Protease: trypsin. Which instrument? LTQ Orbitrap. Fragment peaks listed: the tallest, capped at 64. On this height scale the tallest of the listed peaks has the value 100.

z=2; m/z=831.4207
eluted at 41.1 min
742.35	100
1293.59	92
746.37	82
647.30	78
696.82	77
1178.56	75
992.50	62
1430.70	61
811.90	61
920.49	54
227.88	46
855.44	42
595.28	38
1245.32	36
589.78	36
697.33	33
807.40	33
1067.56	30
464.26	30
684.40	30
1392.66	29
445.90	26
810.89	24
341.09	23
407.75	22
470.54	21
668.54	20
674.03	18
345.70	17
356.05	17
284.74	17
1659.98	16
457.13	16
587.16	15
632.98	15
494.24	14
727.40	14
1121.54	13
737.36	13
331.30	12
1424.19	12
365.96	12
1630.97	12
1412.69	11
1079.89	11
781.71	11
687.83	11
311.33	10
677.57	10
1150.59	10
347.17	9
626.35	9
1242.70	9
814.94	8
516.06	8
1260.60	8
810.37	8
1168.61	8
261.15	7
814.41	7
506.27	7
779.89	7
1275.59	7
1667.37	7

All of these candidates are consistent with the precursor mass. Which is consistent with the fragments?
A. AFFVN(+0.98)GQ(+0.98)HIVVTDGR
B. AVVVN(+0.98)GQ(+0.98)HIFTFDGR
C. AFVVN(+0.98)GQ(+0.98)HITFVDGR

Option: B; peptide: AVVVN(+0.98)GQ(+0.98)HIFTFDGR. Series b and y, matched ions: 2 for A, 18 for B and 2 for C.

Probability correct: 0.99
Ion assignments: 347.17 y3, 494.24 y4, 589.78 y10^2, 595.28 y5, 647.30 y11^2, 687.83 y12-H2O^2, 737.36 y13-H2O^2, 742.35 y6, 746.37 y13^2, 807.40 b8, 855.44 y7, 920.49 b9, 992.50 y8, 1067.56 b10, 1121.54 y9, 1150.59 b11-H2O, 1168.61 b11, 1178.56 y10, 1275.59 y11-H2O, 1293.59 y11, 1392.66 y12, 1412.69 b13-H2O, 1430.70 b13